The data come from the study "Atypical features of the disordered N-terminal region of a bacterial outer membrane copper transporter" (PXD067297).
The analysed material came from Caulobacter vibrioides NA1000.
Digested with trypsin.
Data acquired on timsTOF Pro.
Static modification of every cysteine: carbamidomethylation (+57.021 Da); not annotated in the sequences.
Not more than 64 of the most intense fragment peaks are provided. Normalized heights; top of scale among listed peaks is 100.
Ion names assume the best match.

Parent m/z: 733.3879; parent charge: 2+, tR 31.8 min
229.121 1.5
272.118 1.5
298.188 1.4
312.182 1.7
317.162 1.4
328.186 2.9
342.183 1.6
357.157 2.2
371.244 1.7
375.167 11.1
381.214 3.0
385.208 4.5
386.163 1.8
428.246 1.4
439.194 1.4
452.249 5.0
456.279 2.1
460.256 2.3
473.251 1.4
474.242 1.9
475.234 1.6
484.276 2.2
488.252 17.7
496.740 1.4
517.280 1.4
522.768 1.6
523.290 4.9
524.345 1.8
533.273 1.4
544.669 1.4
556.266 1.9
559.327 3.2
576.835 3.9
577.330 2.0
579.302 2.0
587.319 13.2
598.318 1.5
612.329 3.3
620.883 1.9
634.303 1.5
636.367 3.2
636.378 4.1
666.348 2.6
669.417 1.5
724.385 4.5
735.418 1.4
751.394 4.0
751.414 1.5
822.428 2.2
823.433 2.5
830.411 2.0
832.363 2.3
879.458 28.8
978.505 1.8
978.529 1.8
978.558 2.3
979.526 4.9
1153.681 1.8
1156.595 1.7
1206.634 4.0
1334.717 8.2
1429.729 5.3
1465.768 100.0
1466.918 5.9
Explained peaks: 381.214 y3 +AYK, 452.249 y4 +A, 523.290 y5 +A, 636.367 y6 +I, 751.394 y7 +D, 822.428 y8 +A, 879.458 y9 +G, 978.529 y10 +V, 1206.634 y12 +DL, 1334.717 y13 +K, 375.167 b3 +MKD, 488.252 b4 +L, 587.319 b5 +V, 830.411 b8 +GAD, 1156.595 b12, 357.157 b3-H2O, 460.256 a4, 559.327 a5, 724.385 parent-H2O++, 1465.768 parent, 328.186 int DLV, 385.208 int DLVG, 456.279 int KDLV
First choice: MKDLVGADIAAAYK - near certain, 99%
Molecular formula: C65H108N16O20S; Mass error: -2.3 ppm; Cleavages seen: 12 of 13; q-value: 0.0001; Source protein: Polyribonucleotide nucleotidyltransferase (pnp, B8GWZ0); Taxon: Caulobacter vibrioides; Stretches of unproven order: Y13-K14